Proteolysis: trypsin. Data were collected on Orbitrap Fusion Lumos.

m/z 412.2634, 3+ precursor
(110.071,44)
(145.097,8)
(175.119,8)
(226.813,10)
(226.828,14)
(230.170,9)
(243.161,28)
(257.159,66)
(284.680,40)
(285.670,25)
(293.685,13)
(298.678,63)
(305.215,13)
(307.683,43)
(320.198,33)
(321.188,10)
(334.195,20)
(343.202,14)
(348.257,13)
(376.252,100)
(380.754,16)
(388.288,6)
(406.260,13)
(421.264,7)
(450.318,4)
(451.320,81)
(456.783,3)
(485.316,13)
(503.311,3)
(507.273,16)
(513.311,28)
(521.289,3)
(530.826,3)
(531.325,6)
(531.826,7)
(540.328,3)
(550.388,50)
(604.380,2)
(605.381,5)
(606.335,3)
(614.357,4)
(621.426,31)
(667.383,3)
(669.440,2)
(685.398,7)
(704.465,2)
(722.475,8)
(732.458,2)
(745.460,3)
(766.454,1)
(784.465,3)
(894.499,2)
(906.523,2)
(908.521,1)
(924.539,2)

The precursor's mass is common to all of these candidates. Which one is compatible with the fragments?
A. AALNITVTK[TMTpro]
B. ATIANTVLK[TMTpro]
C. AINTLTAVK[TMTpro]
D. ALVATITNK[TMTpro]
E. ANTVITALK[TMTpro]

AINTLTAVK[TMTpro], listed as C.

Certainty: fairly confident
Fragment ions: 305.22 (cleaved tag), 406.26 (parent-H2O(3+)), 451.32 (y1), 513.31 (b5), 550.39 (y2), 614.36 (b6), 621.43 (y3), 667.38 (b7-H2O), 685.40 (b7), 704.47 (y4-H2O), 722.48 (y4), 766.45 (b8-H2O), 784.47 (b8)